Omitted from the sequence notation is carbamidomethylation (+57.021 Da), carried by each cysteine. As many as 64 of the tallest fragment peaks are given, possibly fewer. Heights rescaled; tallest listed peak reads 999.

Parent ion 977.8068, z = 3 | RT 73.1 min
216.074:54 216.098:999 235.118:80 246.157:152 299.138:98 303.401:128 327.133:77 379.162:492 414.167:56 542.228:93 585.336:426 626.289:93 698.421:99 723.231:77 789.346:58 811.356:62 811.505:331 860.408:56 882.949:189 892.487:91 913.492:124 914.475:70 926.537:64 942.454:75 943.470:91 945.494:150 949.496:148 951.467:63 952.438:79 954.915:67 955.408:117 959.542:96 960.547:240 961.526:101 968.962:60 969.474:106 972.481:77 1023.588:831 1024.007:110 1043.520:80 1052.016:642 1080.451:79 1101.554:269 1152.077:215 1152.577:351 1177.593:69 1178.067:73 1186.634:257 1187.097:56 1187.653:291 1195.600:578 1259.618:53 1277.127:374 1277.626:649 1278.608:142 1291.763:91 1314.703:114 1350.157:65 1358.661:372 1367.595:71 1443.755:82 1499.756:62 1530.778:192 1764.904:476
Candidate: SQYYSTVGGSHPHSEQYPDLLPLEAR (0.99)
Formula: C130H191N35O43
Theoretical neutral mass: 2930.3835 Da
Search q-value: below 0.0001
Protein match: Dynamin-binding protein (DNMBP, Q6XZF7)
Location: 427-452
Neutral mass: 2930.399 Da
Annotation: 246.16 -> y2, 585.34 -> y5, 698.42 -> y6, 811.51 -> y7, 926.54 -> y8, 1023.59 -> y9, 1186.63 -> y10, 1314.70 -> y11, 1443.76 -> y12, 1530.78 -> y13, 1764.90 -> y15, 882.95 -> y15 2+, 951.47 -> y16 2+, 1052.02 -> y19 2+, 1101.55 -> y20 2+, 1152.08 -> y21 2+, 1195.60 -> y22 2+, 1277.13 -> y23 2+, 1358.66 -> y24 2+, 216.10 -> b2, 379.16 -> b3, 542.23 -> b4, 954.92 -> b17 2+, 1043.52 -> y19-NH3 2+, 1187.10 -> y22-NH3 2+, 1350.16 -> y24-NH3 2+, 811.36 -> b7-H2O, 235.12 -> HP internal, 299.14 -> YY-CO internal, 327.13 -> YY internal, 414.17 -> YYS internal, 1152.58 -> y21 2+ M+1, 1277.63 -> y23 2+ M+1

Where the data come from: The material is from Homo sapiens. Digestion of the proteins employed trypsin. Precursors were fragmented using HCD; instrument: Q Exactive HF.